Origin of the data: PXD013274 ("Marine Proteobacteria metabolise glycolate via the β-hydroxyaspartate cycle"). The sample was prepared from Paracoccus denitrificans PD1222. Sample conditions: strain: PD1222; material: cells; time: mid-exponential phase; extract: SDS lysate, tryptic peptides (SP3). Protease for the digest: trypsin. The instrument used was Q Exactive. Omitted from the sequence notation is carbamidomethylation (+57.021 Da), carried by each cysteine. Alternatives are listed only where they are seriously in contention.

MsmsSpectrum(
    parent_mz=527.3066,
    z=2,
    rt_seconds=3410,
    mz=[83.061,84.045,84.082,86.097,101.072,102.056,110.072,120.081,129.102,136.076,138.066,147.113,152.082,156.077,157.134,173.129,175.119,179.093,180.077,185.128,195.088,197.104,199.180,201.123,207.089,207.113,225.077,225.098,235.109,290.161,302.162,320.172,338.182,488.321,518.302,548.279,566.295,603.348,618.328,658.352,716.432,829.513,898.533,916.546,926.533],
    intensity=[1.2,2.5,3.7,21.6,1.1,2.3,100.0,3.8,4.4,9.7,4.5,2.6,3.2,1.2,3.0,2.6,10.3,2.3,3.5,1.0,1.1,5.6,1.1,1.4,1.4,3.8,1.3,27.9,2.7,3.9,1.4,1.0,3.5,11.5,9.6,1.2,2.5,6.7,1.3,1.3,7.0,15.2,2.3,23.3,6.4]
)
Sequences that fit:
1. HSLIDLTVR (prob. 99%)
Chemical formula: C46H80N14O14 | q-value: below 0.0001 | From protein: Imidazoleglycerol-phosphate dehydratase (hisB, A1B384) | Position in protein: 46-54 | Species: Paracoccus denitrificans | Precursor neutral mass: 1052.599 Da | Order not fixed by the main ion series: L6-V8
Ion assignments: y1 at 175.119, y4 at 488.321, y5 at 603.348, y6 at 716.432, y7 at 829.513, y8 at 916.546, b2 at 225.098, b3 at 338.182, b5 at 566.295, y8-H2O at 898.533, b2-H2O at 207.089, b3-H2O at 320.172, b5-H2O at 548.279, a2 at 197.104, p-H2O^2+ at 518.302, internal SL-CO at 173.129, internal SL at 201.123, L/I immonium at 86.097, H immonium at 110.072